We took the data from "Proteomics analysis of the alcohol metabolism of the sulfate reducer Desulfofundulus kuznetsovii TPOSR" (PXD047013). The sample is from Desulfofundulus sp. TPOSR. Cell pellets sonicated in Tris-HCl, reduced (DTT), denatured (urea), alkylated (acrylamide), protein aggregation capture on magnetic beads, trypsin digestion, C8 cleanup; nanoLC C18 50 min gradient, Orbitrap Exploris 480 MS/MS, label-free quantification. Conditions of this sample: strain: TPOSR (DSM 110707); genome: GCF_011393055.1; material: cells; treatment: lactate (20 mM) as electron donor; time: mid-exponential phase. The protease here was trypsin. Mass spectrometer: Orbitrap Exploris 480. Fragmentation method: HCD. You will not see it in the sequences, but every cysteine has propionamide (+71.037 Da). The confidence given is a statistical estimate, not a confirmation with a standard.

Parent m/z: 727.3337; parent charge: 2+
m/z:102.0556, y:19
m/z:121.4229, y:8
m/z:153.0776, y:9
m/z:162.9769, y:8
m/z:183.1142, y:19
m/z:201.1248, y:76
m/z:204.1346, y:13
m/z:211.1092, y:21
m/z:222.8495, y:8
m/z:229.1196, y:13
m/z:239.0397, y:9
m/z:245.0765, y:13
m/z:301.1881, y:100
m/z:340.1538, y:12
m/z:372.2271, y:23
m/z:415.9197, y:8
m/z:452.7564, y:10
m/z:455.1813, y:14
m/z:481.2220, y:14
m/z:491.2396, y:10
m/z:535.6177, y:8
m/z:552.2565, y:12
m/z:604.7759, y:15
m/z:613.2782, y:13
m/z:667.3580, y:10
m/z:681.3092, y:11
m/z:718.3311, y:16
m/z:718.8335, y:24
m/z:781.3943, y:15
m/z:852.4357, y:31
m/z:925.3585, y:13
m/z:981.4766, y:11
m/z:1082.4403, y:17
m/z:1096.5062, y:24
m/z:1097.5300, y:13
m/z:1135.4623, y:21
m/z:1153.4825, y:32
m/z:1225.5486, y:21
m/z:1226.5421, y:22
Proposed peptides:
* EVEDEANSHAAPGK, 99%
Molecular formula: C59H92N18O25 | Theoretical neutral mass: 1452.6481 Da | Precursor error: +3.3 ppm | Backbone bonds with an ion: 9 of 13 | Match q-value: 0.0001 | From protein: DUF7744 domain-containing protein (SAMN02745219_00714, A0A1M6CPV5) | Residues whose order the peaks leave open: E1-V2, S8-A10, G13-K14
Assignments:
204.1346: y2 +GK
301.1881: y3 +P
372.2271: y4 +A
667.3580: y7 +SHA
781.3943: y8 +N
852.4357: y9 +A
981.4766: y10 +E
491.2396: y10(2+)
1096.5062: y11 +D
1225.5486: y12 +E
613.2782: y12(2+)
229.1196: b2 +EV
1082.4403: b10
1153.4825: b11 +A
211.1092: b2-H2O
340.1538: b3-H2O
455.1813: b4-H2O
1135.4623: b11-H2O
102.0556: a1
201.1248: a2
718.3311: parent-H2O(2+)
245.0765: internal ED
718.8335: parent-H2O(2+)+i
1226.5421: y12+i